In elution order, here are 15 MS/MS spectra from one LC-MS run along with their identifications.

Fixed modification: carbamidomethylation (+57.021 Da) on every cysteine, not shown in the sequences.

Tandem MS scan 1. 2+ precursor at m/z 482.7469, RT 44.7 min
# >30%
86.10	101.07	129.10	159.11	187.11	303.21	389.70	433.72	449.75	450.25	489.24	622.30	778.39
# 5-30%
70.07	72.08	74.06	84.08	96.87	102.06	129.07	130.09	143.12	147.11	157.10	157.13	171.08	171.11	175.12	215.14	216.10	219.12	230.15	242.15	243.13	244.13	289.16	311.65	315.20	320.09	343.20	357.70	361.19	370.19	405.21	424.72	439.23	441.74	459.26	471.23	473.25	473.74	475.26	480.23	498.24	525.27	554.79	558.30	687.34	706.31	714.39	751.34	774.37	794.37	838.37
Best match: SVGVM(ox)GDKR (0.99)
Theoretical neutral mass: 963.4808 Da
Observed mass: 963.479 Da
Peak annotations:
175.12  y1
303.21  y2
475.26  y4
622.30  y5
311.65  y5^2
361.19  y6^2
778.39  y7
389.70  y7^2
439.23  y8^2
187.11  b2
244.13  b3
343.20  b4
558.30  y5-64
714.39  y7-64
357.70  y7-64^2
159.11  a2
315.20  a4
473.74  prec-18^2
320.09  int. M(ox)GD
72.08  immonium V
84.08  immonium K-17

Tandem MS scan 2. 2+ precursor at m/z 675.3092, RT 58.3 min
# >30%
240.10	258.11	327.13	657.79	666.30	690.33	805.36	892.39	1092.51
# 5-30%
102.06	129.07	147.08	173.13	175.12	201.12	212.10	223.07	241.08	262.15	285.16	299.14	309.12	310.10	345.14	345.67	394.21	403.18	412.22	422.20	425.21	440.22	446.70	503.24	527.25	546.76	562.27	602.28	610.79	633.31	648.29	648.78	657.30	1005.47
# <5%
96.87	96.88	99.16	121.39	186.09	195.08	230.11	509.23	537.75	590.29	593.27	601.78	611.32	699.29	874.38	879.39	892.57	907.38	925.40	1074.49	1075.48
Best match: EQSLSDGAHYSR (0.99)
Theoretical neutral mass: 1348.6008 Da
Observed mass: 1348.604 Da
Peak annotations:
175.12  y1
262.15  y2
425.21  y3
562.27  y4
633.31  y5
690.33  y6
345.67  y6^2
805.36  y7
403.18  y7^2
892.39  y8
446.70  y8^2
1005.47  y9
503.24  y9^2
1092.51  y10
546.76  y10^2
610.79  y11^2
258.11  b2
345.14  b3
925.40  b9
874.38  y8-18
1074.49  y10-18
1075.48  y10-17
537.75  y10-18^2
601.78  y11-18^2
602.28  y11-17^2
240.10  b2-18
241.08  b2-17
327.13  b3-18
440.22  b4-18
527.25  b5-18
699.29  b7-18
907.38  b9-18
102.06  a1
230.11  a2
666.30  prec-18^2
129.07  int. GA
173.13  int. SL-28
201.12  int. SL

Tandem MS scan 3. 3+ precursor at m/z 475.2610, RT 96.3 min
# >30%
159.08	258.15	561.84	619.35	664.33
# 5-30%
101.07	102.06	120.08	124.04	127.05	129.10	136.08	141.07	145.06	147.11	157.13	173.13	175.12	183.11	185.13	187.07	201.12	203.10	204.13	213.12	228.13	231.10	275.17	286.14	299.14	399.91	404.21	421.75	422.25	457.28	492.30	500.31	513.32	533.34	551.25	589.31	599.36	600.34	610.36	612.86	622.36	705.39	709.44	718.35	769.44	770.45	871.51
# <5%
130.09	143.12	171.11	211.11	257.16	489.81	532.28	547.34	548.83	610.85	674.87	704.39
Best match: GEDGSIRPVPQLR (0.99)
Theoretical neutral mass: 1422.7579 Da
Observed mass: 1422.761 Da
Peak annotations:
175.12  y1
513.32  y4
257.16  y4^2
709.44  y6
489.81  y8^2
533.34  y9^2
561.84  y10^2
619.35  y11^2
187.07  b2
610.85  y11-17^2
674.87  y12-18^2
159.08  a2
258.15  int. GSI
101.07  immonium Q
102.06  immonium E

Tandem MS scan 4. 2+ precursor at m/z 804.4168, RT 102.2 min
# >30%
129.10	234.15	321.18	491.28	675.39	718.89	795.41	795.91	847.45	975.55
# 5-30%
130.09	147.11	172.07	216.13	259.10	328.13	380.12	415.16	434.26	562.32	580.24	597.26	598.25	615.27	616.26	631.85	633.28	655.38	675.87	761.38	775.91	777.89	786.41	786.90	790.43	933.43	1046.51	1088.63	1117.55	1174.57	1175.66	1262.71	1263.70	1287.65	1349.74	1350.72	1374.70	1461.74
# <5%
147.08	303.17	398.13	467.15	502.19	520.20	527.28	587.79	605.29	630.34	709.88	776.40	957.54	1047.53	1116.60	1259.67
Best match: GNSSSSLKGDLAGISSK (0.99)
Theoretical neutral mass: 1606.8162 Da
Observed mass: 1606.819 Da
Peak annotations:
147.11  y1
234.15  y2
321.18  y3
434.26  y4
491.28  y5
562.32  y6
675.39  y7
790.43  y8
847.45  y9
975.55  y10
1088.63  y11
1175.66  y12
1262.71  y13
631.85  y13^2
1349.74  y14
718.89  y15^2
775.91  y16^2
172.07  b2
259.10  b3
520.20  b6
633.28  b7
761.38  b8
933.43  b10
1046.51  b11
1117.55  b12
1174.57  b13
587.79  b13^2
1287.65  b14
1374.70  b15
1461.74  b16
129.10  y1-18
130.09  y1-17
216.13  y2-18
303.17  y3-18
957.54  y10-18
709.88  y15-18^2
328.13  b4-18
415.16  b5-18
502.19  b6-18
615.27  b7-18
616.26  b7-17
605.29  a7
795.41  prec-18^2
795.91  prec-17^2

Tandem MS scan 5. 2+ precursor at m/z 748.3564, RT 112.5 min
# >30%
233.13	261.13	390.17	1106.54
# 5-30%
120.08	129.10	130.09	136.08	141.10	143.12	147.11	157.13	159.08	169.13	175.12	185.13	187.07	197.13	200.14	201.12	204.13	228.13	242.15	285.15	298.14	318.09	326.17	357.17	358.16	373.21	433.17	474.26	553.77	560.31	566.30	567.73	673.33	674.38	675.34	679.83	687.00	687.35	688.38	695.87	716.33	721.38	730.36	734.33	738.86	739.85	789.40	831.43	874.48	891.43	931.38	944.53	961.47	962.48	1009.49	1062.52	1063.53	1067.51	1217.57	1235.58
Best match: M(ox)IEPGYDSLTPEK (0.99)
Theoretical neutral mass: 1494.6912 Da
Observed mass: 1494.698 Da
Peak annotations:
147.11  y1
373.21  y3
474.26  y4
674.38  y6
789.40  y7
1009.49  y9
1106.54  y10
553.77  y10^2
1235.58  y11
261.13  b2
390.17  b3
129.10  y1-18
130.09  y1-17
1217.57  y11-18
197.13  b2-64
326.17  b3-64
233.13  a2
201.12  int. SL
433.17  int. PGYD
136.08  immonium Y

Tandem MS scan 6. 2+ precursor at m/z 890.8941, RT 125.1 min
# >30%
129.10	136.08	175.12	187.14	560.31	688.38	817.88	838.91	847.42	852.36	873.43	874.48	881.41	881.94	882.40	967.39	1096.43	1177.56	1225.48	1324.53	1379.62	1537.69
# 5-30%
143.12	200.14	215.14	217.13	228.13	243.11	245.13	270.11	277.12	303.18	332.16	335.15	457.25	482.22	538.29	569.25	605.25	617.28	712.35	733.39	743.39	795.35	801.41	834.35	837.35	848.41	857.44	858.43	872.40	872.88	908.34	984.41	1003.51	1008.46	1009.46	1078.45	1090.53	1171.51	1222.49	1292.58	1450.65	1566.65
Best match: TLGGQVEEDGPESFCR (0.99)
Theoretical neutral mass: 1779.7734 Da
Observed mass: 1779.774 Da
Peak annotations:
175.12  y1
335.15  y2
482.22  y3
569.25  y4
795.35  y6
852.36  y7
967.39  y8
1096.43  y9
1225.48  y10
1324.53  y11
1566.65  y14
215.14  b2
457.25  b5
834.35  y7-18
538.29  b6-18
187.14  a2
228.13  int. LGG
243.11  int. GGQ
270.11  int. DGP

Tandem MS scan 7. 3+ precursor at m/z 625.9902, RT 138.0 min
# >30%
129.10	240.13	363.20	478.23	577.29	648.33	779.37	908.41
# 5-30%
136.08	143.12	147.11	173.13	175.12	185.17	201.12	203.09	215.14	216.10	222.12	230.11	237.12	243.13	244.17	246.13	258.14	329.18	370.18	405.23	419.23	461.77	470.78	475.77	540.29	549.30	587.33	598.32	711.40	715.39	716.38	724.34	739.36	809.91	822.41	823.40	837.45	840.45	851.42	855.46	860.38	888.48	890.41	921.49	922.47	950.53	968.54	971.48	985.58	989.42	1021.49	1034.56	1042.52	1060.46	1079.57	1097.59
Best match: EKPKGDSLLEMAVDTSR (0.99)
Theoretical neutral mass: 1874.9408 Da
Observed mass: 1874.949 Da
Peak annotations:
175.12  y1
363.20  y3
478.23  y4
577.29  y5
648.33  y6
779.37  y7
908.41  y8
1021.49  y9
809.91  y15^2
258.14  b2
855.46  b8
968.54  b9
1097.59  b10
549.30  b10^2
851.42  b16^2
890.41  y8-18
240.13  b2-18
837.45  b8-18
419.23  b8-18^2
950.53  b9-18
475.77  b9-18^2
1079.57  b10-18
540.29  b10-18^2
173.13  int. SL-28
201.12  int. SL
203.09  int. MA
215.14  int. LE-28
243.13  int. LE
598.32  int. PKGDSL

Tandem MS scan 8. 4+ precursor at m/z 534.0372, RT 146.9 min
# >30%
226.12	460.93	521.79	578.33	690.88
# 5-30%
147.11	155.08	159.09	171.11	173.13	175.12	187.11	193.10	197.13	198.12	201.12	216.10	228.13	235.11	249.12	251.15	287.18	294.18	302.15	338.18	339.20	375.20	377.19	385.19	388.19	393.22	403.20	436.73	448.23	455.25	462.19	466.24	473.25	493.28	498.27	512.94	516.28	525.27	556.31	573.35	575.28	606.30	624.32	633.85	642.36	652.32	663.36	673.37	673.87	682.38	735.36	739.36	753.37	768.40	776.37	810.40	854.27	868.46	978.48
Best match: LHSQWTPQLGLSPDELRR (0.99)
Theoretical neutral mass: 2132.1127 Da
Observed mass: 2132.120 Da
Peak annotations:
175.12  y1
573.35  y4
287.18  y4^2
393.22  y6^2
436.73  y7^2
493.28  y8^2
521.79  y9^2
578.33  y10^2
642.36  y11^2
690.88  y12^2
460.93  y12^3
251.15  b2
338.18  b3
466.24  b4
652.32  b5
753.37  b6
377.19  b6^2
978.48  b8
768.40  y6-17
633.85  y11-17^2
448.23  b4-18
735.36  b6-18
171.11  int. LG
173.13  int. LS-28
198.12  int. PQ-28
201.12  int. LS
216.10  int. SQ
226.12  int. PQ
339.20  int. PQL
385.19  int. WTP
159.09  immonium W

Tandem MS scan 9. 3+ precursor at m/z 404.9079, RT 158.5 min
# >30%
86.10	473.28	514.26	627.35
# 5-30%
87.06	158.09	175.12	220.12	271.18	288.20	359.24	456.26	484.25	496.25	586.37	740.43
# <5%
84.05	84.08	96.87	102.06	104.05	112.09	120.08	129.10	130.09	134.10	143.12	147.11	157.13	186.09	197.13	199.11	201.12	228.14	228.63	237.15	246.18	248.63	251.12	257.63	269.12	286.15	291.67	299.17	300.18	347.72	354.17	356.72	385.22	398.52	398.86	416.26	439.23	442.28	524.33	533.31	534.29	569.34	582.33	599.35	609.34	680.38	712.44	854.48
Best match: ERLDLLNALR (0.99)
Theoretical neutral mass: 1211.6986 Da
Observed mass: 1211.702 Da
Peak annotations:
175.12  y1
288.20  y2
359.24  y3
473.28  y4
237.15  y4^2
586.37  y5
286.15  b2
514.26  b4
257.63  b4^2
627.35  b5
740.43  b6
854.48  b7
158.09  y1-17
271.18  y2-17
456.26  y4-17
228.63  y4-17^2
569.34  y5-17
269.12  b2-17
496.25  b4-18
248.63  b4-18^2
609.34  b5-18
102.06  a1
599.35  a5
712.44  a6
186.09  int. NA
228.14  int. LN
299.17  int. LNA
385.22  int. RLD
84.05  immonium E-18
86.10  immonium L/I
87.06  immonium N
112.09  immonium R-17

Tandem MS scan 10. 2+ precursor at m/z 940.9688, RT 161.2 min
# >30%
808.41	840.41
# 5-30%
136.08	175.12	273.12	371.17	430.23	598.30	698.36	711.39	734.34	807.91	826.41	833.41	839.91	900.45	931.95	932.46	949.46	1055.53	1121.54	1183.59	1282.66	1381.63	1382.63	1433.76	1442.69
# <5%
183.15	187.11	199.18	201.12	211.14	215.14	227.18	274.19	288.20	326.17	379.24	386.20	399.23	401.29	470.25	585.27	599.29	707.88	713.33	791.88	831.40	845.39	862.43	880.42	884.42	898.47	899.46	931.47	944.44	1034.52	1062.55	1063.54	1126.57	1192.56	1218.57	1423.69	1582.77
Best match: IDPLCVGALPPACEGGVR (0.99)
Theoretical neutral mass: 1879.9284 Da
Observed mass: 1879.923 Da
Peak annotations:
175.12  y1
274.19  y2
845.39  y8
1055.53  y10
1126.57  y11
1183.59  y12
1282.66  y13
1442.69  y14
884.42  y17^2
326.17  b3
599.29  b5
698.36  b6
826.41  b8
808.41  b8-18
201.12  a2
932.46  prec-17^2
371.17  int. PLC
379.24  int. ALPP
598.30  int. PLCVGA

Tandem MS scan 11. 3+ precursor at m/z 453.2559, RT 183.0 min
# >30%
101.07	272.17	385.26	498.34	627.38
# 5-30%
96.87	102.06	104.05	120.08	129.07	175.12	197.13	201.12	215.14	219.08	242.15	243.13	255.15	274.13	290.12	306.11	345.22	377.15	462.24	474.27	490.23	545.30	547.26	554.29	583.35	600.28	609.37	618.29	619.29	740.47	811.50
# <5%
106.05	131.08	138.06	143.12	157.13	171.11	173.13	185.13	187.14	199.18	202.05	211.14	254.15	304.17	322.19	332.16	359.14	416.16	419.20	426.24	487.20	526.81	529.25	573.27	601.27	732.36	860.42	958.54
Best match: GALSAM(ox)ALELLPR (0.99)
Theoretical neutral mass: 1356.7435 Da
Observed mass: 1356.746 Da
Peak annotations:
175.12  y1
272.17  y2
385.26  y3
498.34  y4
627.38  y5
740.47  y6
811.50  y7
958.54  y8
129.07  b2
242.15  b3
547.26  b6
618.29  b7
860.42  b9
255.15  y2-17
609.37  y5-18
529.25  b6-18
554.29  b7-64
600.28  b7-18
101.07  a2
157.13  int. AL-28
173.13  int. LS-28
185.13  int. AL
201.12  int. LS
211.14  int. LP
215.14  int. LE-28
219.08  int. AM(ox)
243.13  int. LE
290.12  int. AM(ox)A
306.11  int. SAM(ox)
332.16  int. M(ox)AL
377.15  int. SAM(ox)A
419.20  int. LSAM(ox)
102.06  immonium E
104.05  immonium M

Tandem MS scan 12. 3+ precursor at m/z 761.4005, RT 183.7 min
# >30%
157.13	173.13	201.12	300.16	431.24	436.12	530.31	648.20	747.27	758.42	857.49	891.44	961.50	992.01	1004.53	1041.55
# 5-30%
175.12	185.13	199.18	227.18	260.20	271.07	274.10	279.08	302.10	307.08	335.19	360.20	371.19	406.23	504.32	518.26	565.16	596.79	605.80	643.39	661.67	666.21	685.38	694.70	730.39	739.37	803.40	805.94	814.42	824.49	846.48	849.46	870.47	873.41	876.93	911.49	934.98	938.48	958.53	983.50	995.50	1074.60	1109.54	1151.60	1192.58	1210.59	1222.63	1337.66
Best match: SLVNEELKQYFRPEFLNR (0.90)
Theoretical neutral mass: 2281.1855 Da
Observed mass: 2281.180 Da
Peak annotations:
175.12  y1
805.94  y12^2
870.47  y13^2
934.98  y14^2
992.01  y15^2
661.67  y15^3
694.70  y16^3
201.12  b2
1041.55  b9
983.50  y15-17^2
173.13  a2

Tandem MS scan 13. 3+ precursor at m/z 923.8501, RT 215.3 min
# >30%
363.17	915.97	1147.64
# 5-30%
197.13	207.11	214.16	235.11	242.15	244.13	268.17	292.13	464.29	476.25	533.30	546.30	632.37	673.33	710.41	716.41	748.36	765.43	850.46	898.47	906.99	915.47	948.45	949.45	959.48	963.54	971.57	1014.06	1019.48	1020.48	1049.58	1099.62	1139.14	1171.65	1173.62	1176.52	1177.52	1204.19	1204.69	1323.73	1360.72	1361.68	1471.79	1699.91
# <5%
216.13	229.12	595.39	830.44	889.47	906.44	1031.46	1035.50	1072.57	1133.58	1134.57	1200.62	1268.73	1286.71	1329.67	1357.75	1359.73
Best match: AYQLPVATLIDINAISDPNKVTVGTR (0.90)
Theoretical neutral mass: 2768.5072 Da
Observed mass: 2768.528 Da
Peak annotations:
533.30  y5
632.37  y6
971.57  y9
1173.62  y11
1286.71  y12
1357.75  y13
1471.79  y14
1699.91  y16
850.46  y16^2
906.99  y17^2
963.54  y18^2
1014.06  y19^2
1049.58  y20^2
1147.64  y22^2
1204.19  y23^2
235.11  b2
363.17  b3
476.25  b4
898.47  y17-17^2
1139.14  y22-17^2
207.11  a2
197.13  int. PV
214.16  int. QL-28
229.12  int. ID
242.15  int. QL
268.17  int. PVA
292.13  int. YQ
1204.69  y23^2 isotope

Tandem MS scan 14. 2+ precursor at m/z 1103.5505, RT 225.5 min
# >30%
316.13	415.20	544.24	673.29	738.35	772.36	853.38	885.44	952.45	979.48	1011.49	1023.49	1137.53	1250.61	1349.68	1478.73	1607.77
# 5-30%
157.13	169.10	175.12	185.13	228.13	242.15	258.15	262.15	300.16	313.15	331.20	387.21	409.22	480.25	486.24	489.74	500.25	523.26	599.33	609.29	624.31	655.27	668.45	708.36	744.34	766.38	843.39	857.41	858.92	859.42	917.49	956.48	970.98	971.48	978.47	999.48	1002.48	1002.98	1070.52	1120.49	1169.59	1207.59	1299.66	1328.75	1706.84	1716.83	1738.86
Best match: AIPAM(ox)VEEVINAVDNTNFSR (0.99)
Theoretical neutral mass: 2205.0736 Da
Observed mass: 2205.086 Da
Peak annotations:
175.12  y1
262.15  y2
409.22  y3
523.26  y4
624.31  y5
738.35  y6
853.38  y7
952.45  y8
1023.49  y9
1137.53  y10
1250.61  y11
1349.68  y12
1478.73  y13
1607.77  y14
1706.84  y15
1011.49  y18^2
185.13  b2
500.25  b5
599.33  b6
857.41  b8
956.48  b9
1002.48  y18-18^2
1002.98  y18-17^2
157.13  a2
169.10  int. PA
228.13  int. IN
316.13  int. PAM(ox)
415.20  int. PAM(ox)V
544.24  int. PAM(ox)VE
673.29  int. PAM(ox)VEE

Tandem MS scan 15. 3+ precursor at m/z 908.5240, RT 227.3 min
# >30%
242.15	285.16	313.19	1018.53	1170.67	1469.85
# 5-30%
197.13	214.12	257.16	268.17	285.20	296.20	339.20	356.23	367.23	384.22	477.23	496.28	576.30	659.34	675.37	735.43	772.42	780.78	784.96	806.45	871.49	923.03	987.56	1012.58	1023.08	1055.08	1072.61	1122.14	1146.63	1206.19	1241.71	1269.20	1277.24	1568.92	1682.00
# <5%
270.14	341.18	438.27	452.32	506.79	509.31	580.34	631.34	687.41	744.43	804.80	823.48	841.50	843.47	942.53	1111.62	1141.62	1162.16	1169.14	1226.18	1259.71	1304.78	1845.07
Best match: AVAAAPVVAEYLVPLLKPDGNALLYR (0.99)
Theoretical neutral mass: 2722.5422 Da
Observed mass: 2722.550 Da
Peak annotations:
806.45  y7
1018.53  y9
1146.63  y10
1259.71  y11
1469.85  y13
735.43  y13^2
1568.92  y14
784.96  y14^2
1682.00  y15
841.50  y15^2
1845.07  y16
923.03  y16^2
987.56  y17^2
1023.08  y18^2
1072.61  y19^2
1122.14  y20^2
1170.67  y21^2
1206.19  y22^2
1241.71  y23^2
1277.24  y24^2
242.15  b3
313.19  b4
384.22  b5
580.34  b7
1162.16  y21-17^2
356.23  a5
268.17  int. APV
296.20  int. PVV
339.20  int. AAPV
341.18  int. KPD
367.23  int. APVV
452.32  int. PLLK
477.23  int. AEYL
496.28  int. PVVAE
659.34  int. PVVAEY

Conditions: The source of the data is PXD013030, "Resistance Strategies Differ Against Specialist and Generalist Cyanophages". Sample details: organism: Synechococcus; treatment: cyanophage infection. Digestion was done with trypsin. MS instrument: Q Exactive | fragmentation: HCD.